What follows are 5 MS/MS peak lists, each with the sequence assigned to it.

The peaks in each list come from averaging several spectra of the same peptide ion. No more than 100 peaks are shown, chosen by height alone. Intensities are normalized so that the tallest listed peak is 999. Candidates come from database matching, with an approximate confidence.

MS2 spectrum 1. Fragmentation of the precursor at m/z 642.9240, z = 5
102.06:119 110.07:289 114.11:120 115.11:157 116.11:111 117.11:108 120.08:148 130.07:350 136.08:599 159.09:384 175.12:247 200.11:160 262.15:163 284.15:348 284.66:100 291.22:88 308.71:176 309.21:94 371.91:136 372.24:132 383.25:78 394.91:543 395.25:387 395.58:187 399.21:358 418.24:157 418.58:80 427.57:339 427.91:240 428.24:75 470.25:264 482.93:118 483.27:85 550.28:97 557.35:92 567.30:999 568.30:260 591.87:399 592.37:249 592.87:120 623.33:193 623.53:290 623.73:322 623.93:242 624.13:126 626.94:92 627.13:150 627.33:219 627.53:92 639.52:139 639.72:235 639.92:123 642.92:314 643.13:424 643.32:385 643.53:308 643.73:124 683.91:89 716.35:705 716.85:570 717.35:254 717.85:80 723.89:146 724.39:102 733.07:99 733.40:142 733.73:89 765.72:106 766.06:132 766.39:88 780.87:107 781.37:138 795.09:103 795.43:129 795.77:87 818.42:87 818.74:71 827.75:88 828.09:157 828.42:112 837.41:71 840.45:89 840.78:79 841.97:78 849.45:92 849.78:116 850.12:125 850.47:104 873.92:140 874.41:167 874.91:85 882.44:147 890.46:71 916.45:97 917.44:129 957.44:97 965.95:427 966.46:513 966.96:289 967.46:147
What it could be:
#1 [+144.1021]-RVPFSLLRS[+79.9663]PSWEPFRDWYPAHSR - 0.95
Formula: C144[13C]3H213N41[15N]O38P; Matched intensity: 76%
Peak identities: [(102.06, "imm(E)"), (110.07, "imm(H)"), (114.11, "tag reporter"), (115.11, "tag reporter"), (116.11, "tag reporter"), (117.11, "tag reporter"), (120.08, "imm(F)"), (136.08, "imm(Y)"), (159.09, "imm(W)"), (175.12, "y1"), (200.11, "y3^2"), (262.15, "y2"), (284.15, "y5^2"), (284.66, "y5^2 M+1"), (371.91, "b8^3"), (372.24, "b8^3 M+1"), (383.25, "b2-NH3"), (399.21, "y3"), (427.57, "b9^3"), (427.91, "b9^3 M+1"), (428.24, "b9^3 M+2"), (470.25, "y4"), (550.28, "y5-NH3"), (557.35, "b8^2"), (567.30, "y5"), (568.30, "y5 M+1"), (591.87, "b9-H3PO4^2"), (592.37, "b9-H3PO4^2 M+1"), (592.87, "b9-H3PO4^2 M+2"), (623.33, "p-H3PO4^5"), (623.53, "p-H3PO4^5 M+1"), (623.73, "p-H3PO4^5 M+2"), (623.93, "p-H3PO4^5 M+3"), (639.52, "p-NH3^5"), (639.72, "p-NH3^5 M+1"), (639.92, "p-NH3^5 M+2"), (642.92, "p^5"), (643.13, "p^5 M+1"), (643.32, "p^5 M+2"), (643.53, "p^5 M+3"), (683.91, "b11-H3PO4^2"), (716.35, "y11^2"), (716.85, "y11^2 M+1"), (717.35, "y11^2 M+2"), (717.85, "y11^2 M+3"), (723.89, "b11-H2O^2"), (724.39, "b11-H2O^2 M+1"), (765.72, "b17^3"), (766.06, "b17^3 M+1"), (766.39, "b17^3 M+2"), (780.87, "y12^2"), (781.37, "y12^2 M+1"), (827.75, "b18^3"), (828.09, "b18^3 M+1"), (828.42, "b18^3 M+2"), (873.92, "y13^2"), (874.41, "y13^2 M+1"), (874.91, "y13^2 M+2"), (890.46, "b13^2"), (916.45, "y7"), (917.44, "y14^2"), (957.44, "y15-NH3^2"), (965.95, "y15^2"), (966.46, "y15^2 M+1"), (966.96, "y15^2 M+2"), (967.46, "y15^2 M+3")]

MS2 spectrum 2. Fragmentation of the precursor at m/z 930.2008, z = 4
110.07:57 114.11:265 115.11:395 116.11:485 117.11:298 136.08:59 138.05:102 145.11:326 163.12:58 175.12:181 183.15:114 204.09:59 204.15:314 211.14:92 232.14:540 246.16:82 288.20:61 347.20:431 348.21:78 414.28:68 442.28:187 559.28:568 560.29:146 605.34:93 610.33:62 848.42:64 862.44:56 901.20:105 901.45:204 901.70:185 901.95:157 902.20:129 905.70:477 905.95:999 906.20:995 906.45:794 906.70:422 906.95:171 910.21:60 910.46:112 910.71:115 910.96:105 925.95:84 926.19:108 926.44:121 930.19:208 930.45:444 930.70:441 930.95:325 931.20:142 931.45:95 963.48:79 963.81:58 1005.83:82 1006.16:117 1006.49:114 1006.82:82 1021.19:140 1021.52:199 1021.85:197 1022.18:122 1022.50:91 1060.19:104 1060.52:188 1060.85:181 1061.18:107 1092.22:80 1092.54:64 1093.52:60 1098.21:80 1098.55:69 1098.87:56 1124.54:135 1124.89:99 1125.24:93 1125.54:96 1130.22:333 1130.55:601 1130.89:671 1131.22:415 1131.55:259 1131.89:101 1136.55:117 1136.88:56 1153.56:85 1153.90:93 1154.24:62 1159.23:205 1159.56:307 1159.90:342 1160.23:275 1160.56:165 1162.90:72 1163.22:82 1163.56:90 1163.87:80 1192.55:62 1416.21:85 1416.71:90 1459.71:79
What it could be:
#1 [+144.1021]-SPLYQEC[+57.0215]LLAEAEGRPLREPGSSHLGS[+79.9663]PDTAR - 0.98
Formula: C152[13C]3H250N46[15N]O55PS; Matched intensity: 51%
Peak identities: [(110.07, "imm(H)"), (114.11, "tag reporter"), (115.11, "tag reporter"), (116.11, "tag reporter"), (117.11, "tag reporter"), (136.08, "imm(Y)"), (145.11, "intact tag"), (175.12, "y1"), (204.15, "a1"), (232.14, "b1"), (246.16, "y2"), (347.20, "y3"), (348.21, "y3 M+1"), (414.28, "a3"), (442.28, "b3"), (559.28, "y5"), (560.29, "y5 M+1"), (605.34, "b4"), (862.44, "b6"), (905.70, "p-H3PO4^4"), (905.95, "p-H3PO4^4 M+1"), (906.20, "p-H3PO4^4 M+2"), (906.45, "p-H3PO4^4 M+3"), (925.95, "p-NH3^4"), (926.19, "p-NH3^4 M+1"), (926.44, "p-NH3^4 M+2"), (930.19, "p^4"), (930.45, "p^4 M+1"), (930.70, "p^4 M+2"), (930.95, "p^4 M+3"), (1124.54, "b29^3"), (1124.89, "b29^3 M+1"), (1162.90, "y31^3"), (1163.22, "y31^3 M+1"), (1163.56, "y31^3 M+2")]

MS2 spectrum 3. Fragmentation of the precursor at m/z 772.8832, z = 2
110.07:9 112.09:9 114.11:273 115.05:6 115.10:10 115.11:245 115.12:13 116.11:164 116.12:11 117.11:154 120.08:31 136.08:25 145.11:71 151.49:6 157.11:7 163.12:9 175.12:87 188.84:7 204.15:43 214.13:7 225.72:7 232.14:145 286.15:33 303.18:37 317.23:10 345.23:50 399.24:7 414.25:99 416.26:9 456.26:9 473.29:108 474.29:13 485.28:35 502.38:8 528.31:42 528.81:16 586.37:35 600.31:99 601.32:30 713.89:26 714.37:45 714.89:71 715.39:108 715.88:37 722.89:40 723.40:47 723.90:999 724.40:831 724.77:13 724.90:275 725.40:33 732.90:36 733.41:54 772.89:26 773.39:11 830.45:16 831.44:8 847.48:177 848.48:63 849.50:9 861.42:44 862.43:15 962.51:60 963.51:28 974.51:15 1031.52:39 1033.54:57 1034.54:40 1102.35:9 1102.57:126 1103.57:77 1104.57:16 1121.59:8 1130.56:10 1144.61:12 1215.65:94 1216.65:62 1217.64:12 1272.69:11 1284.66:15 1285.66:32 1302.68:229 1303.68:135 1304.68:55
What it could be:
#1 [+144.1021]-SLS[+79.9663]ADNFIGIQR - 0.99
Formula: C61[13C]3H106N18[15N]O23P; Matched intensity: 79%
Peak identities: [(112.09, "imm(R-NH3)"), (114.11, "tag reporter"), (115.11, "tag reporter"), (115.12, "tag reporter"), (116.11, "tag reporter"), (116.12, "tag reporter"), (117.11, "tag reporter"), (120.08, "imm(F)"), (145.11, "intact tag"), (157.11, "y1-H2O"), (175.12, "y1"), (204.15, "a1"), (232.14, "b1"), (286.15, "y2-NH3"), (303.18, "y2"), (317.23, "a2"), (345.23, "b2"), (399.24, "y3-NH3"), (414.25, "b3-H3PO4"), (416.26, "y3"), (456.26, "y4-NH3"), (473.29, "y4"), (474.29, "y4 M+1"), (485.28, "b4-H3PO4"), (586.37, "y5"), (600.31, "b5-H3PO4"), (601.32, "b5-H3PO4 M+1"), (723.90, "p-H3PO4^2"), (724.40, "p-H3PO4^2 M+1"), (724.90, "p-H3PO4^2 M+2"), (725.40, "p-H3PO4^2 M+3"), (772.89, "p^2"), (773.39, "p^2 M+1"), (847.48, "y7"), (848.48, "y7 M+1"), (849.50, "y7 M+2"), (861.42, "b7-H3PO4"), (862.43, "b7-H3PO4 M+1"), (962.51, "y8"), (963.51, "y8 M+1"), (974.51, "b8-H3PO4"), (1031.52, "b9-H3PO4"), (1102.57, "y10-H3PO4"), (1103.57, "y10-H3PO4 M+1"), (1104.57, "y10-H3PO4 M+2"), (1144.61, "b10-H3PO4"), (1215.65, "y11-H3PO4"), (1216.65, "y11-H3PO4 M+1"), (1217.64, "y11-H3PO4 M+2")]

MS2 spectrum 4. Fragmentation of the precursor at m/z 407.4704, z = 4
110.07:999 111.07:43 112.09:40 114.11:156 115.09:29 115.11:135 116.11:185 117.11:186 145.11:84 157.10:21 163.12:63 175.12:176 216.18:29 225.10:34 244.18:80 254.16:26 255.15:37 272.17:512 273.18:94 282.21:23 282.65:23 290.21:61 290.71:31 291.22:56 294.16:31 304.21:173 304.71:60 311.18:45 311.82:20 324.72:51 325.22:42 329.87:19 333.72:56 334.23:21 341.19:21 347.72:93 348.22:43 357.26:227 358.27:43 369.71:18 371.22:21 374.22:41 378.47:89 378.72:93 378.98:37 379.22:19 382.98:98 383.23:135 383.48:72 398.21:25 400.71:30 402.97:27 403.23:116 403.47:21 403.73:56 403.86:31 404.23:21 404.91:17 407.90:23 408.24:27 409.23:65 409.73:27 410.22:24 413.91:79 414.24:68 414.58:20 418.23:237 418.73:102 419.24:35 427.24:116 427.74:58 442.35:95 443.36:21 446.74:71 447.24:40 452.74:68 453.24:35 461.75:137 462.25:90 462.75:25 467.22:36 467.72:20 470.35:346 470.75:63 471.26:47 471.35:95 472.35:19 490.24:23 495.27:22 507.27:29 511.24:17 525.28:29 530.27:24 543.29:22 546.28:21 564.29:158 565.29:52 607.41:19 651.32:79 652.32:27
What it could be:
#1 [+144.1021]-VLLHSPGRPSS[+79.9663]PR - 0.95
Formula: C65[13C]3H116N22[15N]O21P; Matched intensity: 69%
Peak identities: [(110.07, "imm(H)"), (111.07, "imm(H) M+1"), (112.09, "imm(R-NH3)"), (114.11, "tag reporter"), (115.11, "tag reporter"), (116.11, "tag reporter"), (117.11, "tag reporter"), (145.11, "intact tag"), (175.12, "y1"), (216.18, "a1"), (225.10, "internal HS"), (244.18, "b1"), (254.16, "y2-H2O"), (255.15, "y2-NH3"), (272.17, "y2"), (273.18, "y2 M+1"), (304.21, "b4^2"), (304.71, "b4^2 M+1"), (311.18, "internal PGR"), (311.82, "y8^3"), (341.19, "y3-H3PO4"), (347.72, "b5^2"), (348.22, "b5^2 M+1"), (357.26, "b2"), (358.27, "b2 M+1"), (369.71, "y7-H3PO4^2"), (382.98, "p-H3PO4^4"), (383.23, "p-H3PO4^4 M+1"), (383.48, "p-H3PO4^4 M+2"), (398.21, "internal SPGR"), (402.97, "p-H2O^4"), (408.24, "internal PGRP"), (418.23, "y8-H3PO4^2"), (418.73, "y8-H3PO4^2 M+1"), (419.24, "y8-H3PO4^2 M+2"), (442.35, "a3"), (443.36, "a3 M+1"), (461.75, "y9-H3PO4^2"), (462.25, "y9-H3PO4^2 M+1"), (462.75, "y9-H3PO4^2 M+2"), (467.22, "y8^2"), (467.72, "y8^2 M+1"), (470.35, "b3"), (471.35, "b3 M+1"), (472.35, "b3 M+2"), (495.27, "internal PGRPS"), (525.28, "y5-H3PO4"), (530.27, "y10-H3PO4^2"), (607.41, "b4")]

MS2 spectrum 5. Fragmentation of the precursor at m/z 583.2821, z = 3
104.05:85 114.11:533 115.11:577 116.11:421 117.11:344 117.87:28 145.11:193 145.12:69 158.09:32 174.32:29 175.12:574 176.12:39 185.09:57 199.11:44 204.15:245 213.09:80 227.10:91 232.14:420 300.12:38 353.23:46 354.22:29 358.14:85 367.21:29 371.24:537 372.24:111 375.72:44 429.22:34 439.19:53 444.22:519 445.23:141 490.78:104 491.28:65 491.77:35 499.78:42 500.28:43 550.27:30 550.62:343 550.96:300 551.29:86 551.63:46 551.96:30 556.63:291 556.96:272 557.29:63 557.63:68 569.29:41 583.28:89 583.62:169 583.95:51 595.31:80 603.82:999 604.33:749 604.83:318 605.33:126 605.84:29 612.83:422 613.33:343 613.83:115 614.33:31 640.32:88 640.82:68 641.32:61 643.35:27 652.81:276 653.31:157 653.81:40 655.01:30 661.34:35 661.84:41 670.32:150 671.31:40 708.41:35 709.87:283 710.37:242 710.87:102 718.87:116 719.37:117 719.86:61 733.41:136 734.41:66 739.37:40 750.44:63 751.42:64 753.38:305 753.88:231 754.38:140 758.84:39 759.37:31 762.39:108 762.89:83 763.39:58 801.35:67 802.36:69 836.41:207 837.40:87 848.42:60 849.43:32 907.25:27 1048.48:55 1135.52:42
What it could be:
#1 [+144.1021]-SPDPEMVPRGS[+79.9663]PVR - 0.99
Formula: C68[13C]3H119N21[15N]O25PS; Matched intensity: 71%
Peak identities: [(104.05, "imm(M)"), (114.11, "tag reporter"), (115.11, "tag reporter"), (116.11, "tag reporter"), (117.11, "tag reporter"), (145.11, "intact tag"), (158.09, "y1-NH3"), (175.12, "y1"), (176.12, "y1 M+1"), (185.09, "internal PD-CO"), (199.11, "internal PE-CO"), (204.15, "a1"), (213.09, "internal PD"), (227.10, "internal PE"), (232.14, "b1"), (353.23, "y3-H2O"), (358.14, "internal PEM"), (371.24, "y3"), (372.24, "y3 M+1"), (375.72, "y7-H3PO4^2"), (439.19, "internal PDPE"), (444.22, "b3"), (445.23, "b3 M+1"), (490.78, "y9-H3PO4^2"), (491.28, "y9-H3PO4^2 M+1"), (491.77, "y9-H3PO4^2 M+2"), (550.62, "p-H3PO4^3"), (550.96, "p-H3PO4^3 M+1"), (551.29, "p-H3PO4^3 M+2"), (551.63, "p-H3PO4^3 M+3"), (583.28, "p^3"), (583.62, "p^3 M+1"), (583.95, "p^3 M+2"), (603.82, "y11-H3PO4^2"), (604.33, "y11-H3PO4^2 M+1"), (604.83, "y11-H3PO4^2 M+2"), (605.33, "y11-H3PO4^2 M+3"), (640.32, "b11-H3PO4^2"), (640.82, "b11-H3PO4^2 M+1"), (641.32, "b11-H3PO4^2 M+2"), (652.81, "y11^2"), (653.31, "y11^2 M+1"), (653.81, "y11^2 M+2"), (661.34, "y12-H3PO4^2"), (661.84, "y12-H3PO4^2 M+1"), (670.32, "b5"), (671.31, "b5 M+1"), (709.87, "y13-H3PO4^2"), (710.37, "internal PEMVPR"), (750.44, "y7-H3PO4"), (801.35, "b6"), (802.36, "b6 M+1"), (848.42, "y7"), (849.43, "y7 M+1")]

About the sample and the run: In terms of species, the sample is from Mus musculus. The technique used to fragment the peptides was HCD.